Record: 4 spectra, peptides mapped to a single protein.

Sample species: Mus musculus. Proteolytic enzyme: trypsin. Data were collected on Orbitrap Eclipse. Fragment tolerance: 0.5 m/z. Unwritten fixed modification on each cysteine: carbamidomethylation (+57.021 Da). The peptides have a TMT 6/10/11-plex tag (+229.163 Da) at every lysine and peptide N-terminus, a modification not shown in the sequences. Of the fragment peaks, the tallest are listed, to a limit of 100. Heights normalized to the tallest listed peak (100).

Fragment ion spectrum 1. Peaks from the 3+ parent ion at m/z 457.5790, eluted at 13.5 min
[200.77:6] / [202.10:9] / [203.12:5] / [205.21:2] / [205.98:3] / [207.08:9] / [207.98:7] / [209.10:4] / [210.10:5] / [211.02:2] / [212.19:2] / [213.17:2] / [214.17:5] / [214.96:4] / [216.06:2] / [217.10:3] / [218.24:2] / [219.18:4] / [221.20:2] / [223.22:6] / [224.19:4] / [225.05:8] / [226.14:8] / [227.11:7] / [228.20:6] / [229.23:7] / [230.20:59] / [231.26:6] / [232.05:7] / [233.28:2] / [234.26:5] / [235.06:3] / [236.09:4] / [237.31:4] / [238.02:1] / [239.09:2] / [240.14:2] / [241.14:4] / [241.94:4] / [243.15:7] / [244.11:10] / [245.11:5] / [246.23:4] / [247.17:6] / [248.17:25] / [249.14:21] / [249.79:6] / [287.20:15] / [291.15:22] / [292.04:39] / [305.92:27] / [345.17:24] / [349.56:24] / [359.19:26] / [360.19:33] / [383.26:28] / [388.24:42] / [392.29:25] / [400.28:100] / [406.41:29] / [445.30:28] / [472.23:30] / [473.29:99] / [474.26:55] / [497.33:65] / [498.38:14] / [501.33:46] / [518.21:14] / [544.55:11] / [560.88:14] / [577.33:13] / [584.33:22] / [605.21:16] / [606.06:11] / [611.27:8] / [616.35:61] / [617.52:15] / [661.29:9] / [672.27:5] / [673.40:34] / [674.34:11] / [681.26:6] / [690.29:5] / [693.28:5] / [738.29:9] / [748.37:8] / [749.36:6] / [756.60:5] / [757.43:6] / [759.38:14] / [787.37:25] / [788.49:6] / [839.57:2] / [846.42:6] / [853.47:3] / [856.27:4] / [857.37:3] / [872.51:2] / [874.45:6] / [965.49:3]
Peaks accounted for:
400.28 y3 +PQR
497.33 y4 +P
584.33 y5 +S
349.56 y6++ +N
287.20 b1 +G
388.24 b2 +T
501.33 b3 +L
616.35 b4 +D
673.40 b5 +G
787.37 b6 +N
874.45 b7 +S
383.26 y3-NH3
360.19 a2
473.29 a3
498.38 y4 iso1
617.52 b4 iso1
674.34 b5 iso1
788.49 b6 iso1
Assignment: GTLDGNSPPQR 99%

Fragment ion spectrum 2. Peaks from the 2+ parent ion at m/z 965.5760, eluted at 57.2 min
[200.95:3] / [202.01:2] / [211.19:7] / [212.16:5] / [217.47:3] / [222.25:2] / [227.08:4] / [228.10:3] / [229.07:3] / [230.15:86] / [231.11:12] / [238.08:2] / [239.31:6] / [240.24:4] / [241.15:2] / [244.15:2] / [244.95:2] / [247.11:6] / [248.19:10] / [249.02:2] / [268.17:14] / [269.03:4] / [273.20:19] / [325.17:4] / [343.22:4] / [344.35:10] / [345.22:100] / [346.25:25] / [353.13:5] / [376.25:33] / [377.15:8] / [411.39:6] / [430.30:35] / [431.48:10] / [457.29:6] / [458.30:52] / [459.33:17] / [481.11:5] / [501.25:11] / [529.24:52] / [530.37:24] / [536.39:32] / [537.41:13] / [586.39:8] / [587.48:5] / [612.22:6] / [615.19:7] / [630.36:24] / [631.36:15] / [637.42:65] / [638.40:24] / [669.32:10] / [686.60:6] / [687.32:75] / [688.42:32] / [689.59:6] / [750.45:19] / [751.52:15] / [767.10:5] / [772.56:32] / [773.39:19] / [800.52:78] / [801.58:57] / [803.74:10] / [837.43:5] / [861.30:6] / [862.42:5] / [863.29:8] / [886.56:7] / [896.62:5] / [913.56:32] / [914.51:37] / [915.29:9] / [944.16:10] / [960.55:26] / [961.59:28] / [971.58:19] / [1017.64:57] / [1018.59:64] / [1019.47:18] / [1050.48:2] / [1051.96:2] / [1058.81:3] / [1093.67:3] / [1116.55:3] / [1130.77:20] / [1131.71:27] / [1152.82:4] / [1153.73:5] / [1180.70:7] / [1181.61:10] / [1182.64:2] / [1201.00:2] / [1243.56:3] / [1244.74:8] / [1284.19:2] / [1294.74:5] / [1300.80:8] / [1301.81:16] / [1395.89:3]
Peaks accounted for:
376.25 y1 +K
536.39 y2 +C
637.42 y3 +T
750.45 y4 +I
960.55 y6 +PL
1017.64 y7 +G
1130.77 y8 +I
1300.80 y10 +GL
345.22 b1 +D
458.30 b2 +I
529.24 b3 +A
630.36 b4 +T
687.32 b5 +G
800.52 b6 +L
913.56 b7 +I
1180.70 b10 +GPL
669.32 b5-H2O
430.30 a2
501.25 a3
1152.82 a10
377.15 y1 iso1
459.33 b2 iso1
530.37 b3 iso1
537.41 y2 iso1
638.40 y3 iso1
688.42 b5 iso1
Assignment: DIATGLIGPLITCK 99%

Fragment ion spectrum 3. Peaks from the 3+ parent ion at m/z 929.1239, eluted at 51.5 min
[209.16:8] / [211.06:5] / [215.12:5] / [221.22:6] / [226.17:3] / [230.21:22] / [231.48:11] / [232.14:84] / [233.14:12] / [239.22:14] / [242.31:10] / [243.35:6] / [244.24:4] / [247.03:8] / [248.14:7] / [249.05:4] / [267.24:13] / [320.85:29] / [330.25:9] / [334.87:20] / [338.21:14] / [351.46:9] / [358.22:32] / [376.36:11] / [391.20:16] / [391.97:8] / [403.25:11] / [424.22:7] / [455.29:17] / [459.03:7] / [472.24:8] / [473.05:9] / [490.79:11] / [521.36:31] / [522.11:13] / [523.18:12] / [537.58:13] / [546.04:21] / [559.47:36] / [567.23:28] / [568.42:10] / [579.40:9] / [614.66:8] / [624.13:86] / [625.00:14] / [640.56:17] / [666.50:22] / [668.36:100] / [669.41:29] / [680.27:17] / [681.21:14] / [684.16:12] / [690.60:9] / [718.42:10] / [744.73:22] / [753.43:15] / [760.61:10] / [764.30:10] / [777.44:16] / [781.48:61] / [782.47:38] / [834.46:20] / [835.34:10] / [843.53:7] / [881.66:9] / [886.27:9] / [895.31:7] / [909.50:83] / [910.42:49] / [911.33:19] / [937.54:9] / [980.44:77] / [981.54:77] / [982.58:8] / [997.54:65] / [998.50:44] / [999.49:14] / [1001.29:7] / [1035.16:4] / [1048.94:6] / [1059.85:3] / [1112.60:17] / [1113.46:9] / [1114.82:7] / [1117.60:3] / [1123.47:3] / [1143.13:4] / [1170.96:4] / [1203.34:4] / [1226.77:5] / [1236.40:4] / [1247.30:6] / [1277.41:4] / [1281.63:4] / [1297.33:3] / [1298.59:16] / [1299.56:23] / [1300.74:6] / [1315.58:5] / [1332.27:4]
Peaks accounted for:
232.14 y2 +GR
567.23 y5 +GYD
680.27 y6 +I
777.44 y7 +P
834.46 y8 +G
997.54 y9 +Y
1112.60 y10 +D
1298.59 y11 +W
358.22 b1 +Q
521.36 b2 +Y
668.36 b3 +F
781.48 b4 +I
909.50 b5 +Q
980.44 b6 +A
1117.60 b7 +H
559.47 b7++
624.13 b8++ +E
744.73 b10++ +IQ
215.12 y2-NH3
330.25 a1
753.43 a4
568.42 y5 iso1
669.41 b3 iso1
782.47 b4 iso1
835.34 y8 iso1
910.42 b5 iso1
998.50 y9 iso1
1113.46 y10 iso1
Assignment: QYFIQAHEIQWDYGPIGYDGR 99%

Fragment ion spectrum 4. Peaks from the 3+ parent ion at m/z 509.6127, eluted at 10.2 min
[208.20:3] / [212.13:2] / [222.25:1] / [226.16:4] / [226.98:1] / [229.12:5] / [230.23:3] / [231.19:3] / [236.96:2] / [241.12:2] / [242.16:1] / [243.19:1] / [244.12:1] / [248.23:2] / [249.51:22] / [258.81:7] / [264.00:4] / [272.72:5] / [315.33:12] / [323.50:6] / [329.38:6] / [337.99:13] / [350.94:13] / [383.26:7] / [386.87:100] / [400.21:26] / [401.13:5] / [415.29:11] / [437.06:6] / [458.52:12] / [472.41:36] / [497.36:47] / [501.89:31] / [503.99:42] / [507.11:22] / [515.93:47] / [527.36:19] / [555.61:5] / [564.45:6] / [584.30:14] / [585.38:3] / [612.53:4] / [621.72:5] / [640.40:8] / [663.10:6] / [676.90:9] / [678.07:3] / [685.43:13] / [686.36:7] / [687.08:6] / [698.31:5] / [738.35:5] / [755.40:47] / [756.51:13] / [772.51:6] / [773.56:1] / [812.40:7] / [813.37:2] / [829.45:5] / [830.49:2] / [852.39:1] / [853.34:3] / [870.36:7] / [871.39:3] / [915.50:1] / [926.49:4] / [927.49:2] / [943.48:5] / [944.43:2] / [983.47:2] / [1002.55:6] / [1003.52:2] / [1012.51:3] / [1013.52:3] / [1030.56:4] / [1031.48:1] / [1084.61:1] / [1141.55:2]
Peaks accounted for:
400.21 y3 +PQR
497.36 y4 +P
249.51 y4++
584.30 y5 +S
698.31 y6 +N
755.40 y7 +G
870.36 y8 +D
983.47 y9 +L
1141.55 y11 +GT
272.72 b3++ +RGT
772.51 b5 +LD
386.87 b5++
829.45 b6 +G
943.48 b7 +N
472.41 b7++
1030.56 b8 +S
515.93 b8++
564.45 b9++ +P
676.90 b11++ +PQ
383.26 y3-NH3
738.35 y7-NH3
853.34 y8-NH3
527.36 b3-NH3
640.40 b4-NH3
812.40 b6-NH3
926.49 b7-NH3
1012.51 b8-H2O
415.29 a2 or b6++
507.11 b8-H2O++ or b8-NH3++
503.99 precursor-H2O+++
401.13 y3 iso1
585.38 y5 iso1
756.51 y7 iso1
773.56 b5 iso1
813.37 b6-NH3 iso1
830.49 b6 iso1
871.39 y8 iso1
927.49 b7-NH3 iso1
944.43 b7 iso1
1031.48 b8 iso1
Assignment: RGTLDGNSPPQR 99%

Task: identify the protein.
Hephaestin (Heph, Q9Z0Z4).

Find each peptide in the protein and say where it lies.
DIATGLIGPLITCK (194-207), RGTLDGNSPPQR (208-219), GTLDGNSPPQR (209-219), QYFIQAHEIQWDYGPIGYDGR (381-401).

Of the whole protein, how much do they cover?
The protein has 1157 residues and they cover 47 of them (4%).